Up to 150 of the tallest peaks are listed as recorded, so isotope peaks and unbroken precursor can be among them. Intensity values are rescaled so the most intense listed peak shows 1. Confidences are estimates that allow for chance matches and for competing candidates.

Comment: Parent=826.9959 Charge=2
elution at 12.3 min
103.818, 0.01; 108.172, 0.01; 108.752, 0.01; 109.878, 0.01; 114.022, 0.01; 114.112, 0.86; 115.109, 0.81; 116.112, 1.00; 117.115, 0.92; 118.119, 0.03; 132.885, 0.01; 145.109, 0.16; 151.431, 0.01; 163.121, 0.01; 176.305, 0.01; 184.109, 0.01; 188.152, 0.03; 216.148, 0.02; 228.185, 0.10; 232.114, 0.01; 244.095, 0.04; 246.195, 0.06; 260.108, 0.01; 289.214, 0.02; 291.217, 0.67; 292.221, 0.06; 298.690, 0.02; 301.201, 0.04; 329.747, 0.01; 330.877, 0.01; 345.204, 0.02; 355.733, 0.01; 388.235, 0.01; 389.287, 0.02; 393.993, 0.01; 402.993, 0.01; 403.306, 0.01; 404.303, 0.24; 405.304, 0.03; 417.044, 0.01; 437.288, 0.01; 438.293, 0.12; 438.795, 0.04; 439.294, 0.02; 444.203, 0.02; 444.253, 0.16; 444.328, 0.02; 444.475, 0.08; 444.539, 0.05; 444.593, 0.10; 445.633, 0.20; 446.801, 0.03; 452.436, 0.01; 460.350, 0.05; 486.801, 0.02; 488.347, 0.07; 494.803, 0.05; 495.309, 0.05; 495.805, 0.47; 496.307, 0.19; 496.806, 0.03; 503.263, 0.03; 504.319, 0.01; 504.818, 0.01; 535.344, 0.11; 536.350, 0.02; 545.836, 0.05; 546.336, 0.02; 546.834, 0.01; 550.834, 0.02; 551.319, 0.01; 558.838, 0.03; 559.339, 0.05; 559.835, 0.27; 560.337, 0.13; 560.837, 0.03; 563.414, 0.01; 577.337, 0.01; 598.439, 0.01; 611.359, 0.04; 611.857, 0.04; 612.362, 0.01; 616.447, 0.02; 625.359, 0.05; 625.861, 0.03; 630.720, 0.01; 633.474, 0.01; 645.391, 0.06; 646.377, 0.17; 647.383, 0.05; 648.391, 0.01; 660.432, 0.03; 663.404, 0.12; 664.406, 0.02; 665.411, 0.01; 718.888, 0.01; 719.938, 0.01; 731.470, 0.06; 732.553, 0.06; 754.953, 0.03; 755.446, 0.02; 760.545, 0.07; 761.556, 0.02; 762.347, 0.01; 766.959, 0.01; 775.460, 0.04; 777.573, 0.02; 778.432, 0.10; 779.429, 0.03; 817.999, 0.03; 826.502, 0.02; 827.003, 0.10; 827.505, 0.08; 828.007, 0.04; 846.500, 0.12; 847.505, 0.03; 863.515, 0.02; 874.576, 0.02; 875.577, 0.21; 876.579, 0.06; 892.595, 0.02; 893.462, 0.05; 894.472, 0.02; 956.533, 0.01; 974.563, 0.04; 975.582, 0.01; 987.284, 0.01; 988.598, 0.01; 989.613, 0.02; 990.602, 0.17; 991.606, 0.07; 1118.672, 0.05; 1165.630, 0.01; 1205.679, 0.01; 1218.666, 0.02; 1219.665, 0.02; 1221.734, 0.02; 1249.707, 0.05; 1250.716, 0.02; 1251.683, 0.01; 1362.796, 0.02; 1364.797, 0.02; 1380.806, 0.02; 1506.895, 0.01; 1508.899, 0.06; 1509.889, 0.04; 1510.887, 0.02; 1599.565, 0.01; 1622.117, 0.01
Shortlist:
- (itraq4)-AK(itraq4)K(itraq4)DDQMLK(itraq4) 0.99
Mods: an iTRAQ 4-plex tag on the N-terminus, an iTRAQ 4-plex tag on K2, an iTRAQ 4-plex tag on K3 and an iTRAQ 4-plex tag on K9
Formula: C61[13C]12H129N17[15N]4O19S
Theoretical neutral mass: 1651.9778 Da
Mass error: -0.4 ppm
Protein: Importin subunit alpha-1 (KPNA2, P52292)
Position in protein: 41-49
Observed mass: 1651.977 Da
Ion assignments:
116.112  reporter
117.115  reporter
114.112  reporter
115.109  reporter
291.217  y1
495.805  b5 2+
559.835  b6 2+
404.303  y2
875.577  b4
496.307  b5 2+ isotope
646.377  y4-NH3
990.602  b5
145.109  tag ion
560.337  b6 2+ isotope
438.293  b4 2+
663.404  y4
535.344  y3
778.432  y5
827.003  prec 2+
827.505  prec 2+ isotope
991.606  b5 isotope
488.347  b2
760.545  b3
876.579  b4 isotope
645.391  y4-H2O
292.221  y1 isotope
732.553  a3
893.462  y6
625.359  b7 2+
460.350  a2
647.383  y4-NH3 isotope
1249.707  b7
1118.672  b6
775.460  int(K(itraq4)K(itraq4)DD)
438.795  b4 2+ isotope
244.095  int(DQ)
828.007  prec 2+ 2nd isotope
405.304  y2 isotope
503.263  int(K(itraq4)DD)
496.806  b5 2+ 2nd isotope
188.152  a1
779.429  y5 isotope
560.837  b6 2+ 2nd isotope
118.119  reporter isotope
660.432  int(K(itraq4)K(itraq4)D)
817.999  prec-H2O 2+
625.861  b7 2+ isotope
664.406  y4 isotope
1250.716  b7 isotope
761.556  b3 isotope
216.148  b1
1362.796  b8
486.801  b5-H2O 2+
894.472  y6 isotope
536.350  y3 isotope
439.294  b4 2+ 2nd isotope
550.834  b6-H2O 2+
551.319  b6-NH3 2+
388.235  int(K(itraq4)D)
648.391  y4-NH3 2nd isotope
232.114  int(QM-CO)
665.411  y4 2nd isotope
260.108  int(QM)

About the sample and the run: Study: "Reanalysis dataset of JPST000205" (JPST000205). The origin of the sample is Homo sapiens. Sample details: strain: HCT116; material: cells; health: colorectal cancer; itraq mix: metastatic clone (116, 117) vs non-metastatic parent clone (114, 115). Digestion enzyme: trypsin. The experiment used LTQ Orbitrap Velos as its mass spectrometer.